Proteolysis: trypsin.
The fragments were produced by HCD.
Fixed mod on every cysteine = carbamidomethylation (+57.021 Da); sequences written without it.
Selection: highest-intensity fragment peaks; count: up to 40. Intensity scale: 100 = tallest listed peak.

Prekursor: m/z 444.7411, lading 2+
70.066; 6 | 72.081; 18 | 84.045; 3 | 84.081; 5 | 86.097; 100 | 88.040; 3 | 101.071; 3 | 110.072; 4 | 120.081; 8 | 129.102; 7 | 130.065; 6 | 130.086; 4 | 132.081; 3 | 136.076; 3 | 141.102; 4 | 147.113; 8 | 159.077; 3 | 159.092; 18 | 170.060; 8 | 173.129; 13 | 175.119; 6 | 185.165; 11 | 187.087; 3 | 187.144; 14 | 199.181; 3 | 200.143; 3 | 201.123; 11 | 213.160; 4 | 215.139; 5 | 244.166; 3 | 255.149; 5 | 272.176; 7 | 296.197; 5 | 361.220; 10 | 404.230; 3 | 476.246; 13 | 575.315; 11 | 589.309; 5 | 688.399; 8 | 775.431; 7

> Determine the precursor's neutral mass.
887.468 Da = 2 × (m/z − 1.00728).

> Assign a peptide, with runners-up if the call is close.
1. WLGQWAK (98%)

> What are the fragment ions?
[(147.113, "y1"), (404.230, "y3"), (589.309, "y5"), (129.102, "y1-H2O"), (130.086, "y1-NH3"), (201.123, "y2-NH3"), (272.176, "a2"), (84.045, "Q-NH3 immonium"), (84.081, "K-NH3 immonium"), (86.097, "L/I immonium"), (101.071, "Q immonium"), (159.092, "W immonium")]
Probable second peptide in the scan: LSLVDVSR, 2+, precursor 444.76. Ions: y1 175.119, y3 361.220, y4 476.246, y5 575.315, y6 688.399, y7 775.431